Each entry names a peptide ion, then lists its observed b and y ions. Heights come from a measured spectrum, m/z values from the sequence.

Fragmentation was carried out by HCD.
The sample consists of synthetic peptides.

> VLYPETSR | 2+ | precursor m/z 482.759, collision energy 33
865.441 (7) y7
752.357 (50) y6
589.294 (100) y5
492.241 (13) y4
376.682 (6) y6^2+
363.199 (11) y3
295.151 (33) y5^2+
262.151 (1) y2
213.160 (32) b2
175.119 (3) y1

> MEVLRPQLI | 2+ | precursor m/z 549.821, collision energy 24
967.594 (33) y8
854.455 (27) b7
838.551 (100) y7
739.482 (60) y6
629.344 (33) b5
626.398 (32) y5
484.273 (34) b8^2+
473.243 (7) b4
470.297 (29) y4
427.731 (10) b7^2+
419.779 (5) y7^2+
360.159 (29) b3
261.090 (93) b2
245.186 (16) y2
132.102 (7) y1

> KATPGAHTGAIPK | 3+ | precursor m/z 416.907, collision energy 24
948.526 (4) y10
892.464 (4) b10
723.415 (4) y7
663.357 (2) b7
586.356 (23) y6
560.809 (21) y12^2+
551.804 (27) b12^2+
526.298 (19) b6
525.291 (40) y11^2+
503.277 (42) b11^2+
485.308 (15) y5
474.767 (100) y10^2+
446.735 (60) b10^2+
426.240 (6) y9^2+
382.706 (8) b8^2+
362.211 (12) y7^2+
357.250 (2) y3
332.182 (17) b7^2+
301.187 (4) b3
293.682 (2) y6^2+
244.166 (88) y2
200.139 (6) b2
147.113 (12) y1

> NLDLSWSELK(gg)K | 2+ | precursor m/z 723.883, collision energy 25
1300.653 (12) b10
1219.632 (90) y9
1104.605 (38) y8
991.521 (100) y7
904.489 (54) y6
718.409 (49) y5
666.862 (27) y10^2+
631.377 (9) y4
610.320 (18) y9^2+
543.277 (14) b5
502.335 (12) y3
456.245 (19) b4
389.251 (10) y2
343.161 (57) b3
228.134 (67) b2
147.113 (16) y1

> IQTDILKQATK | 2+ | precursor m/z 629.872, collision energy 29
1017.594 (100) y9
1011.583 (4) b9
916.546 (17) y8
801.519 (16) y7
688.435 (14) y6
575.351 (12) y5
573.330 (29) y10^2+
509.301 (20) y9^2+
458.225 (6) b4
447.256 (11) y4
343.198 (6) b3
319.198 (4) y3
248.160 (10) y2
242.150 (55) b2
147.113 (11) y1